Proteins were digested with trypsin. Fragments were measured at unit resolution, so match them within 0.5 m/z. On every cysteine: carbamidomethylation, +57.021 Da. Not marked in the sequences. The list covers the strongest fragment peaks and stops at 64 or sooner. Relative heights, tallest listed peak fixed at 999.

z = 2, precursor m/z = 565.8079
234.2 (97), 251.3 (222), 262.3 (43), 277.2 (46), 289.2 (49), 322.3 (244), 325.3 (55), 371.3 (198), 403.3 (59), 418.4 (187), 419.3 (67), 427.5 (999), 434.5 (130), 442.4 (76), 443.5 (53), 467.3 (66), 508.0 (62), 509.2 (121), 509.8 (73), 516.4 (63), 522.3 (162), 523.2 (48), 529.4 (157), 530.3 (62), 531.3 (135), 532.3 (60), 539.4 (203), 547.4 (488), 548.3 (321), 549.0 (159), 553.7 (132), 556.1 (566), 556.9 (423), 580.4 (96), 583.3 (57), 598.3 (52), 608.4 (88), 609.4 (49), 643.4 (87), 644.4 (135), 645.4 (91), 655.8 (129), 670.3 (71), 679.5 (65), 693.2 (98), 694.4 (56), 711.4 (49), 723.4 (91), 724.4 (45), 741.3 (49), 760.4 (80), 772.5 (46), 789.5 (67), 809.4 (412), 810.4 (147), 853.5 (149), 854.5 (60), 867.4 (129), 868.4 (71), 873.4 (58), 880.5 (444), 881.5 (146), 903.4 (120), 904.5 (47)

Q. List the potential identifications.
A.
  LHAPYNFLR 98%

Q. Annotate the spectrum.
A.
y6: 809.4
y7: 880.5
b2: 251.3
b3: 322.3
y6 iso1: 810.4
y7 iso1: 881.5

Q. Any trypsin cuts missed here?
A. Missed sites: 0.

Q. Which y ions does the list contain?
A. y6 and y7.

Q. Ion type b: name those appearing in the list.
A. b2 and b3.

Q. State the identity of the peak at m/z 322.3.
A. Ion b3 is the peak at m/z 322.3: the first 3 residues (LHA), charge 1+.